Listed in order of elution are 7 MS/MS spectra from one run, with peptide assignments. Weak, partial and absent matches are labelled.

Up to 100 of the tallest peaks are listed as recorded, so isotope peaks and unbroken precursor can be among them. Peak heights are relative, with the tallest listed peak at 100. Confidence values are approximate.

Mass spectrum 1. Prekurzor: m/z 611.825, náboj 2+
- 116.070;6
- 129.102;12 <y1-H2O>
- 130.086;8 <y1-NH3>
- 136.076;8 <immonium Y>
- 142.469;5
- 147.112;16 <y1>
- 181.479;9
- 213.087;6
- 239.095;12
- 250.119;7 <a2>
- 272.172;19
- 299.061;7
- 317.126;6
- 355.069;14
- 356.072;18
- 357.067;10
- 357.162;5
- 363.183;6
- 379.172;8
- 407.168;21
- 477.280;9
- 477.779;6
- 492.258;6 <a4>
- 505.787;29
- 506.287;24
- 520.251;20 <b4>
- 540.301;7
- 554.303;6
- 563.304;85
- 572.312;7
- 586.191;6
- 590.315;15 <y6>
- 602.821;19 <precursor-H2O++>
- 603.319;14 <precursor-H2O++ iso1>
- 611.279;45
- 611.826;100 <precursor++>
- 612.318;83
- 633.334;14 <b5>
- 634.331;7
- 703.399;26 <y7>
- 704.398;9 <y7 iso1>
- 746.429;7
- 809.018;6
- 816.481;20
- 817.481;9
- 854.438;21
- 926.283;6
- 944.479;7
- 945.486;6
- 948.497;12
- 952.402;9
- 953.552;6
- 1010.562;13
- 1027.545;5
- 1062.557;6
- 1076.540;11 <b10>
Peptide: NYNKLADSVAK
Assignment confidence: fairly confident, 90%
Lower-ranked matches: n/a
Theoretical neutral mass: 1221.6354 Da | Protein: Laminin subunit alpha-2 (LAMA2, P24043)

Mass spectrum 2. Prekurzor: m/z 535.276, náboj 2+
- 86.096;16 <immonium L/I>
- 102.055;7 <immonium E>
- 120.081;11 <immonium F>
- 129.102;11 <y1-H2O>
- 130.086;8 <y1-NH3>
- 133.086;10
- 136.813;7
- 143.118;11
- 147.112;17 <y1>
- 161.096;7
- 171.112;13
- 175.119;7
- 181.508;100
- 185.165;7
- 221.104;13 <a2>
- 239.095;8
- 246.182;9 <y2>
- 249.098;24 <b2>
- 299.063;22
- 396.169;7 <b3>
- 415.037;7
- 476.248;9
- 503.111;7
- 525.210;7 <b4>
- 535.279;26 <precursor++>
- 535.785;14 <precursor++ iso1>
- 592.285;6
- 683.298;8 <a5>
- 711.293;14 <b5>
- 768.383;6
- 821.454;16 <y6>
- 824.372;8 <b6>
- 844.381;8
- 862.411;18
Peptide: (-17.03)-QHFEWLVK
Assignment confidence: confident, 99%
Lower-ranked matches: n/a
Theoretical neutral mass: 1068.5393 Da | Protein: Prolyl endopeptidase (PREP, P48147)

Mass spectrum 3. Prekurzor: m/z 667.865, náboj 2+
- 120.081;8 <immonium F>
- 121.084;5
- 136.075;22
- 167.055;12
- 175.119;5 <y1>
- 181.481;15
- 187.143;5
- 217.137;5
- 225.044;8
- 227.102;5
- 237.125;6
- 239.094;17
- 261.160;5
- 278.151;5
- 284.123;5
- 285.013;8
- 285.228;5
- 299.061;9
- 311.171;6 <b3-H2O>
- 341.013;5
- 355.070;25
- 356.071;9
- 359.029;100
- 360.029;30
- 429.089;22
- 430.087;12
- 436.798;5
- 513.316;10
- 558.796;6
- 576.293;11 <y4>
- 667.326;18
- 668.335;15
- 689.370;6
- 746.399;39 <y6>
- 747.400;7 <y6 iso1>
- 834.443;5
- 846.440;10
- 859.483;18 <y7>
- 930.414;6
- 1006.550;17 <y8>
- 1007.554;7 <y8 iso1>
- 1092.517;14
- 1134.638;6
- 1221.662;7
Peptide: ISQFLGIC(+57.02)IQR
Assignment confidence: confident, 99%
Lower-ranked matches: n/a
Theoretical neutral mass: 1333.7176 Da | Protein: Large ribosomal subunit protein bL19m (MRPL19, P49406)

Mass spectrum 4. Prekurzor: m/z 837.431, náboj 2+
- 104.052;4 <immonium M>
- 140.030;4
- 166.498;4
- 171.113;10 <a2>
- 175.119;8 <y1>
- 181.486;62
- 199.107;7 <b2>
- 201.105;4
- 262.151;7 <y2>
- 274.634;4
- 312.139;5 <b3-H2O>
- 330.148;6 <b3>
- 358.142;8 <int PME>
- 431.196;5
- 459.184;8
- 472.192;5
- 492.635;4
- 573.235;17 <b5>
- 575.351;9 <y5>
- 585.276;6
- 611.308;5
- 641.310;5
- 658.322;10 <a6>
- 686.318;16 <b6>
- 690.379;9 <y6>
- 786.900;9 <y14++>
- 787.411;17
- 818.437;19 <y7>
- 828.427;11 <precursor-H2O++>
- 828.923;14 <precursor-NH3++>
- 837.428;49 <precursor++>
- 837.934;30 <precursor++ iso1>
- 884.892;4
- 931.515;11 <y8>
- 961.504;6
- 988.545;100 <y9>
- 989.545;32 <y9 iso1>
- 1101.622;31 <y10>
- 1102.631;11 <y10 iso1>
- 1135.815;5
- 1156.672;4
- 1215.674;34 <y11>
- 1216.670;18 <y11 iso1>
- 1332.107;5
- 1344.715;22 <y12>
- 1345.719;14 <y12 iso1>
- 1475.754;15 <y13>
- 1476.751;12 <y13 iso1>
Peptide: TPMENIGLQDSLLSR
Assignment confidence: confident, 99%
Lower-ranked matches: n/a
Theoretical neutral mass: 1672.8454 Da | Protein: DNA replication licensing factor MCM3 (MCM3, P25205)

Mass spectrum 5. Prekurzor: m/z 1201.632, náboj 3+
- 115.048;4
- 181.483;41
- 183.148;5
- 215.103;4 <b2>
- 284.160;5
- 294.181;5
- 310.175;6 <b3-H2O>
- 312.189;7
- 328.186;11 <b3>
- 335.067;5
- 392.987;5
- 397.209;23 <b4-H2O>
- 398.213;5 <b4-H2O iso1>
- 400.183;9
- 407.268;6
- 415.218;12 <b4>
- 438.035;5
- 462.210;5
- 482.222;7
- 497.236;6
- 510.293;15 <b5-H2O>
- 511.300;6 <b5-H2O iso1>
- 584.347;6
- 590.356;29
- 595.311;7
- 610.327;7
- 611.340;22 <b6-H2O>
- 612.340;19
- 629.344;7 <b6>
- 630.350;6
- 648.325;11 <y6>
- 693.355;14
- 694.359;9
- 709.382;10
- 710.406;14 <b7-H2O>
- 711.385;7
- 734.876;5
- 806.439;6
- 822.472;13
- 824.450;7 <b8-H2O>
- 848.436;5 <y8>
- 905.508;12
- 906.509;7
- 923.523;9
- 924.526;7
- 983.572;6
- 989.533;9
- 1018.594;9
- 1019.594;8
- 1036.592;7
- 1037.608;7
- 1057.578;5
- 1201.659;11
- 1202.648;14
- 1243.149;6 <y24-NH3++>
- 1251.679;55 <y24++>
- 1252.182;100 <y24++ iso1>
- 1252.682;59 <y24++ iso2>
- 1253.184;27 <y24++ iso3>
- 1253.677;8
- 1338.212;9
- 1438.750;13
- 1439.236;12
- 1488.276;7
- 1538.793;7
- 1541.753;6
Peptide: (+42.01)-ATLSLTVNSGDPPLGALLAVEHVKDDVSISVEEGK
Assignment confidence: tentative, 60%
Lower-ranked matches: n/a

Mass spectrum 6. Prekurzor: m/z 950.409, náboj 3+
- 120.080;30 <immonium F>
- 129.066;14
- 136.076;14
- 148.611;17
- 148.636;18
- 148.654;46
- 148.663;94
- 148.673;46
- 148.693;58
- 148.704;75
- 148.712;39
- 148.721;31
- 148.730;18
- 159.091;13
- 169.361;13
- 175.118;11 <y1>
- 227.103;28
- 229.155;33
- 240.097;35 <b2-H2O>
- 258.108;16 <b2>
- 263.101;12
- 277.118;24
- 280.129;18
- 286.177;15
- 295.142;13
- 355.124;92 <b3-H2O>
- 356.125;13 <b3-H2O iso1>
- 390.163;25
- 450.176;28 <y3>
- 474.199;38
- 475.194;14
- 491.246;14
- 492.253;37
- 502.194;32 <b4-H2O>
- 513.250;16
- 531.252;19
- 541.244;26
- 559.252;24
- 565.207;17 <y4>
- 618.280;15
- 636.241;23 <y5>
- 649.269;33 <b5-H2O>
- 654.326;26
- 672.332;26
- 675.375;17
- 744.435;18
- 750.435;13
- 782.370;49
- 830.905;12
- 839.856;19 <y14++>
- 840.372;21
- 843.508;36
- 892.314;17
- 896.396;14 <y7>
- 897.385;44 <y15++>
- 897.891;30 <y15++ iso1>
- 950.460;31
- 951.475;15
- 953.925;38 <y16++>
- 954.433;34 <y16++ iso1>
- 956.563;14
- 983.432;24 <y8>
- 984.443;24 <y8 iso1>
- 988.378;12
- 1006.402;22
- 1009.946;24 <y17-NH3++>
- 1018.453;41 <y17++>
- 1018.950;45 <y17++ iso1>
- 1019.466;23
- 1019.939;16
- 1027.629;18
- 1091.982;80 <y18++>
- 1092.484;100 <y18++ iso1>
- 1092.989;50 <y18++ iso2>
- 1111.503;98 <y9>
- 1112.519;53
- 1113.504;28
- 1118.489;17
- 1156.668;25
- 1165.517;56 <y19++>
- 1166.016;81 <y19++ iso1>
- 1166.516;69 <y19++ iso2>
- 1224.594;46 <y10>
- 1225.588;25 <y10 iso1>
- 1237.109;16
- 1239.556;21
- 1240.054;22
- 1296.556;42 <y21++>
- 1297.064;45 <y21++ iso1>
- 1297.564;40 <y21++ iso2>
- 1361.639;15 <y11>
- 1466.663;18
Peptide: EQDFFFELDAMDHLQSFIADC(+57.02)DR
Assignment confidence: confident, 99%
Lower-ranked matches: n/a
Theoretical neutral mass: 2848.2109 Da | Protein: Putative RNA-binding protein Luc7-like 2 (LUC7L2, Q9Y383)

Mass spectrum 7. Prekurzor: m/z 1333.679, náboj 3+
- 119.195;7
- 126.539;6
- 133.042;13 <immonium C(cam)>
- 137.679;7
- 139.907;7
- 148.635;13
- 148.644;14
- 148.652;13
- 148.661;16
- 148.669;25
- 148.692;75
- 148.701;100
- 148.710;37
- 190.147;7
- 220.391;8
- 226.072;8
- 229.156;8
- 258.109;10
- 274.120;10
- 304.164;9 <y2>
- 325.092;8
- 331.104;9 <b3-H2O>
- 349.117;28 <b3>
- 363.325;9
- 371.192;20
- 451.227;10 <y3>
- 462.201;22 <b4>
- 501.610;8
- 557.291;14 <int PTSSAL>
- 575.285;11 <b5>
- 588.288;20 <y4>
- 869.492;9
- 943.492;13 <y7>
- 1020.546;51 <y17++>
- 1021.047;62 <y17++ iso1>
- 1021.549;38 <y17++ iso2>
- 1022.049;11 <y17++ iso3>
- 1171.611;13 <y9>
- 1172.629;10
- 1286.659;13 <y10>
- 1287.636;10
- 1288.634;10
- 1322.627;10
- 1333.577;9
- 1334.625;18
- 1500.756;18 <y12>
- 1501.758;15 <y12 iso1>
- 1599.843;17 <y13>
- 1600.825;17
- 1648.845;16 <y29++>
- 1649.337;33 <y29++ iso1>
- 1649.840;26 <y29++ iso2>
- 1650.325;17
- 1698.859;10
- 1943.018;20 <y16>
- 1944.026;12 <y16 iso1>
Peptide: STC(+57.02)LLQPTSSALVNATEWPPFVVTLDEVELIHFER
Assignment confidence: fairly confident, 90%
Lower-ranked matches: n/a
Theoretical neutral mass: 3998.0136 Da | Protein: FACT complex subunit SPT16 (SUPT16H, Q9Y5B9)

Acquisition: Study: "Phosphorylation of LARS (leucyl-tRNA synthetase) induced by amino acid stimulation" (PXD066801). Organism: Homo sapiens. The study asks which post-translational modifications leucyl-tRNA synthetase (LARS) acquires when cells are stimulated with amino acids, linked to its lysosomal, mTORC1-activating role. FLAG-tagged LARS expressed in HEK293T cells was affinity-purified after 24 h amino acid starvation or after 1 h amino acid restimulation, and the LARS gel band was analysed for phosphorylation. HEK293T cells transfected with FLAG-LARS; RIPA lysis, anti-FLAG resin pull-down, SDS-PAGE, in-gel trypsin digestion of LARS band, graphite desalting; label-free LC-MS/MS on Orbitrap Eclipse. Conditions of this sample: strain: HEK293T; material: cells; genotype: overexpression of FLAG-tagged LARS; extract: anti-FLAG affinity purification, in-gel digest of LARS band. The proteins had been digested by trypsin. Instrument of acquisition: Orbitrap Eclipse.